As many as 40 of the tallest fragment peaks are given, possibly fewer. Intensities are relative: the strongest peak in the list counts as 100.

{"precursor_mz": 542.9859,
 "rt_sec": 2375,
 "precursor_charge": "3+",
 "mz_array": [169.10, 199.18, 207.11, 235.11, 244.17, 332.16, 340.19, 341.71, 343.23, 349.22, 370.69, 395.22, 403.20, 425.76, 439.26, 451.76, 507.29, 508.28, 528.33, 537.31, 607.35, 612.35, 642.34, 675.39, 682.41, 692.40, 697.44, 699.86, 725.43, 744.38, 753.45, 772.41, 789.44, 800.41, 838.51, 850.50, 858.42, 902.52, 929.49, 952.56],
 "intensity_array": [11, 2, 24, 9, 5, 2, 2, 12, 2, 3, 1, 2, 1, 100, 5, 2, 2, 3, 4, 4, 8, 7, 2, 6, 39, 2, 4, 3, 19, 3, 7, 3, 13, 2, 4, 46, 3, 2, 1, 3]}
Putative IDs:
1. VDRLAGIINFQRPK [90%]
Modified residues: none; Elemental formula: C73H123N23O19; Theoretical neutral mass: 1625.9366 Da; Precursor mass error: -0.4 ppm; Intensity explained: 21%; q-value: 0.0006; From protein: 26S proteasome non-ATPase regulatory subunit 12 (PSMD12, O00232); Organism: Homo sapiens; Residues the ladder does not order: V1-G6, Q11-R12, P13-K14
Annotated peaks:
* 244.17 = y2
* 395.22 = y6^2
* 451.76 = y7^2
* 528.33 = y4
* 537.31 = parent-NH3^3
* 612.35 = b6
* 675.39 = y5
* 692.40 = b12^2
* 697.44 = a7
* 725.43 = b7
* 772.41 = y6-NH3
* 789.44 = y6
* 838.51 = b8
* 902.52 = y7
* 952.56 = b9

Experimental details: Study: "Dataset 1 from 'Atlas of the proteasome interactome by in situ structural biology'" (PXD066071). The origin of the sample is Homo sapiens. Recorded for this sample: treatment: in situ SDA crosslinking with UV; fraction: SEC fraction 10. The protease used was trypsin. Data acquired on Orbitrap Eclipse.